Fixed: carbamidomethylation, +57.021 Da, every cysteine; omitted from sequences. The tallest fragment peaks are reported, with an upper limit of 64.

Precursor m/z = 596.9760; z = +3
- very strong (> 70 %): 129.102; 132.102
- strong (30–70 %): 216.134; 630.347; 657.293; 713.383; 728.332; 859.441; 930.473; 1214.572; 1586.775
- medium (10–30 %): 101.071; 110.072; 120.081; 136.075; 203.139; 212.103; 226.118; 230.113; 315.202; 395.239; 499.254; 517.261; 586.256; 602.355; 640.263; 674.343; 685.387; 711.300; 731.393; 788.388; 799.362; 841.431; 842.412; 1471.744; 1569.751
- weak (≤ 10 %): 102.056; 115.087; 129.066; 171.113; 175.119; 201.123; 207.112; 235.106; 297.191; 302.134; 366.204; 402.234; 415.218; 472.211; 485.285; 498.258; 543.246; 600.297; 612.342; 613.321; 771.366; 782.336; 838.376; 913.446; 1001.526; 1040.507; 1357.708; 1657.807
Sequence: SKVSDLTQAANKNNDAL, probability 99%
PTMs: none
Molecular formula: C73H125N23O29
Calculated mass: 1787.9014 Da
Bond coverage: 12 of 16
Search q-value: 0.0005
Neutral mass: 1787.906 Da
Fragment annotation:
101.071 → Q immonium
132.102 → y1
203.139 → y2
212.103 → TQ-18 internal
216.134 → b2
230.113 → TQ internal
297.191 → b3-18
302.134 → VSD internal
315.202 → b3
366.204 → b7^2+
402.234 → b4
415.218 → VSDL internal
472.211 → KNND internal
499.254 → b5-18
517.261 → b5
613.321 → b6-17
630.347 → b6
674.343 → y6
713.383 → b7-18
731.393 → b7
771.366 → y7-17
788.388 → y7
1001.526 → b10
1040.507 → y10-18
1357.708 → b13
1471.744 → b14
1569.751 → b15-17
1586.775 → b15
1657.807 → b16

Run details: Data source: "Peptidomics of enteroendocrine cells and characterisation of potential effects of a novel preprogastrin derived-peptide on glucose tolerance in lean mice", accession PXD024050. The sample was prepared from Mus musculus. Which protease was used? None; the peptides were measured undigested. Spectra from Q Exactive.